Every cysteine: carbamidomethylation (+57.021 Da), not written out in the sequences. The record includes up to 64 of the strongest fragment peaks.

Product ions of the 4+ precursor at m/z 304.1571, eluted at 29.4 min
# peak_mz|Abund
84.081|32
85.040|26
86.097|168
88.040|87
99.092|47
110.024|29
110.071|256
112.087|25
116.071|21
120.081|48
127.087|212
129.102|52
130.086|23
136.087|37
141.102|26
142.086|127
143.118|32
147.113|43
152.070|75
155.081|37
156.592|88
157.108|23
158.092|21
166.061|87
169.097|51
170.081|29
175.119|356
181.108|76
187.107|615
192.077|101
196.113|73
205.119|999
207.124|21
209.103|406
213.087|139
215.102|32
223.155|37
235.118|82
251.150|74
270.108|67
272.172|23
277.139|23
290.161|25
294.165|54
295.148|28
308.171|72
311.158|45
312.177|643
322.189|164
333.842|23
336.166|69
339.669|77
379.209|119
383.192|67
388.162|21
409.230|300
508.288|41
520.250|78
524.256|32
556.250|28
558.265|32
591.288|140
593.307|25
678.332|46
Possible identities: {"DVAHLGPDPHR": "firm, 99%"}
Elemental formula: C52H80N18O16
Calculated monoisotopic mass: 1212.6000 Da
Share of listed intensity explained: 80%
Backbone bonds with an ion: 7 of 10
From protein: Dihydropyrimidinase-related protein 2 (Dpysl2, A0AAQ4VMY7)
Position in protein: 70-80
Species: Mus musculus
Neutral mass: 1212.599 Da
Residues whose order the peaks leave open: D1-V2, A3-L5
Fragment assignments:
175.12,y1
312.18,y2
156.59,y2^2
409.23,y3
205.12,y3^2
524.26,y4
311.16,y5^2
678.33,y6
339.67,y6^2
333.84,y9^3
215.10,b2
593.31,b6
520.25,b10^2
157.11,y1-H2O
158.09,y1-NH3
294.17,y2-H2O
295.15,y2-NH3
88.04,a1
187.11,a2
127.09,GP-CO internal
155.08,GP internal
181.11,AH-CO internal
207.12,PH-CO internal
209.10,AH internal
213.09,PD internal
223.16,HL-CO internal
235.12,PH internal
251.15,HL internal
270.11,GPD internal
308.17,VAH internal
322.19,AHL internal
379.21,AHLG internal
383.19,LGPD internal
86.10,imm. L/I
110.07,imm. H
112.09,imm. R-NH3

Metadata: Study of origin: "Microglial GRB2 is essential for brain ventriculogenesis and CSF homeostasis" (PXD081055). This one is from Mus musculus. Recorded for this sample: material: whole brain; genotype: microglia-specific Grb2 knockout (Cx3cr1-Cre Grb2 fl/fl); health: hydrocephalus. Protein digestion was performed with trypsin. Setup: Q Exactive Plus, HCD.